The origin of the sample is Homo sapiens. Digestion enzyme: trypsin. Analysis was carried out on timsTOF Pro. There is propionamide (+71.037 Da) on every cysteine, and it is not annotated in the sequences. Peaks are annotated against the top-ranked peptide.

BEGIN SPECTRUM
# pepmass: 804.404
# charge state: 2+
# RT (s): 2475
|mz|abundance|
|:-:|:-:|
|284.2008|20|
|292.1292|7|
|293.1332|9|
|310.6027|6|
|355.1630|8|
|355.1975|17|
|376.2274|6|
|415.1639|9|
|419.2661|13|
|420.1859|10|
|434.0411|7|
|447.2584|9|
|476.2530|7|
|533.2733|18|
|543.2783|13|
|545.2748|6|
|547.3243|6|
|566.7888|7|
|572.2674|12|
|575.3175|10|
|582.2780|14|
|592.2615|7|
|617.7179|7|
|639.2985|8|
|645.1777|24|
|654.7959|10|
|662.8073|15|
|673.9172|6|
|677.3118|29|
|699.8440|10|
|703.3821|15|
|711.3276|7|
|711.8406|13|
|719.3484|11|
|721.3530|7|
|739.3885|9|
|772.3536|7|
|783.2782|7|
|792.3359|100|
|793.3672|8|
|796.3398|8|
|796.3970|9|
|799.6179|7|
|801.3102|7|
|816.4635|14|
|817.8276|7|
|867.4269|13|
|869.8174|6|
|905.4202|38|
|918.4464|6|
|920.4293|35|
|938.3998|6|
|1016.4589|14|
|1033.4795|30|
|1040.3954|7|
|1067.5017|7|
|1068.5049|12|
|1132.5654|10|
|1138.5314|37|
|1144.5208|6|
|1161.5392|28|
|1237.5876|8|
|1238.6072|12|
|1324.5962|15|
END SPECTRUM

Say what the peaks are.
b_3+ at 284.20, int(YQ) at 292.13, a_4+ at 419.27, int(YQQ) at 420.19, b_4+ at 447.26, int(LYQQ) at 533.27, a_5+ at 547.32, y_10-H2O++ at 572.27, b_5+ at 575.32, y_11++ at 662.81, y_6+ at 677.31, b_6+ at 703.38, y_12++ at 719.35, y_7+ at 792.34, b_7+ at 816.46, y_8+ at 905.42, y_9-NH3+ at 1016.46, y_9+ at 1033.48, y_10-NH3+ at 1144.52, y_10+ at 1161.54, y_11+ at 1324.60

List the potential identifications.
AVLYQQLDGEDQTK
Match confidence: 99%
Other candidates: nothing close

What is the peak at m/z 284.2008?
The m/z 284.2008 peak is b_3+, meaning the first 3 residues (AVL), charge 1+.

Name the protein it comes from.
Receptor-type tyrosine-protein phosphatase zeta (PTPRZ1, P23471), residues 347 to 360.

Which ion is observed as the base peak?
At m/z 792.3359: y_7+, corresponding to the last 7 residues (DGEDQTK), charge 1+.